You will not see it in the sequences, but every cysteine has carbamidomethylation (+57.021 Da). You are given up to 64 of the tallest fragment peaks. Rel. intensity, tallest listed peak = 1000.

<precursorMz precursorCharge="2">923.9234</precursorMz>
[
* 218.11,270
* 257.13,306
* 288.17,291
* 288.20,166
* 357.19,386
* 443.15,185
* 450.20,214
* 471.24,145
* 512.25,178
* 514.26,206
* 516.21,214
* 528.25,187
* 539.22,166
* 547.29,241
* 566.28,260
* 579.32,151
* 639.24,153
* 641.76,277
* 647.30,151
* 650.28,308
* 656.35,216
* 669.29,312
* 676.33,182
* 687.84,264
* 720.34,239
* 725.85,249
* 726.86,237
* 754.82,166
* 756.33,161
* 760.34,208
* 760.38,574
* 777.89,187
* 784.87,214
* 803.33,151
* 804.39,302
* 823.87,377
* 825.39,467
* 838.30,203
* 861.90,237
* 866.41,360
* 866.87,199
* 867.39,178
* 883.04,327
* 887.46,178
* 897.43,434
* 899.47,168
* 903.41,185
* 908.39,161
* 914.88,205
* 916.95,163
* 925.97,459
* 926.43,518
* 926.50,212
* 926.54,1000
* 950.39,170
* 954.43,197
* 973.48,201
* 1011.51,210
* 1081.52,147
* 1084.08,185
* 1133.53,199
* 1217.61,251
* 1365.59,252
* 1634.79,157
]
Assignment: MFYEEHLHLDDEIR 90%
Modified residues: none
Theoretical neutral mass: 1845.8356 Da
Intensity explained: 12%
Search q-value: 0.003
From protein: Acireductone dioxygenase (ADI1, Q9BV57)
Protein's organism: Homo sapiens
Precursor neutral mass: 1845.832 Da
Residues the ladder does not order: M1-F2, Y3-L7, D10-E12, I13-R14
Assigned peaks: 288.20 y2, 514.26 y4-H2O, 647.30 y5, 760.38 y6, 784.87 y12^2+, 897.43 y7, 950.39 b7

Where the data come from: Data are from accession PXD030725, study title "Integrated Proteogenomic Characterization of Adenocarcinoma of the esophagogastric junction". The sample was obtained from Homo sapiens. Sample details: material: esophagogastric junction tissue. Protease used: trypsin. Instrument for these spectra: autoflex.